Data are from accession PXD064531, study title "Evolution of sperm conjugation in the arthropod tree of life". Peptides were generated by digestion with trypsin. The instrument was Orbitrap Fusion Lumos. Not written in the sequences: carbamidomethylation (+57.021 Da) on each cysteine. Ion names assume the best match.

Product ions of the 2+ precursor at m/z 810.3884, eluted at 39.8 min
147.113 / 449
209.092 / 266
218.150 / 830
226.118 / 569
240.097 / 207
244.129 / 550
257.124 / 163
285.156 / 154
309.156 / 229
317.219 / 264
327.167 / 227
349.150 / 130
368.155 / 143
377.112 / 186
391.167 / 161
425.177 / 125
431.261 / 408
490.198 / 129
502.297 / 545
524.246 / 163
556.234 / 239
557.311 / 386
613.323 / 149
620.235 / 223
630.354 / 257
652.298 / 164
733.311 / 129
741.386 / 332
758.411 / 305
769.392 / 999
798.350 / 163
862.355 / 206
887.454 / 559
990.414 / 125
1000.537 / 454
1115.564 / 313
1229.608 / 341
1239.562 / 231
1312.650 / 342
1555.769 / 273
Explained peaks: {"y1": 147.113, "y2": 218.150, "b2-H2O": 226.118, "b2": 244.129, "int QQ": 257.124, "int ANV": 285.156, "y3": 317.219, "b3-CH4SO": 327.167, "int M[+15.9949]ND": 377.112, "b3": 391.167, "y4": 431.261, "int M[+15.9949]NDL": 490.198, "y5": 502.297, "b5-CH4SO": 556.234, "y6-NH3": 613.323, "b5": 620.235, "y6": 630.354, "b6": 733.311, "y7-NH3": 741.386, "y7": 758.411, "b7": 862.355, "y8": 887.454, "b8": 990.414, "y9": 1000.537, "y10": 1115.564, "y11": 1229.608, "b11-CH4SO": 1239.562, "y12-CH4SO": 1312.650}
Sequence: DKM[+15.9949]NDLEQQANVAK (confidence 0.99)
Formula: C65H110N20O26S; Monoisotopic mass: 1618.7621 Da; Precursor error: +0.1 ppm; Share of listed intensity explained: 73%; Residues whose order the peaks leave open: D1-K2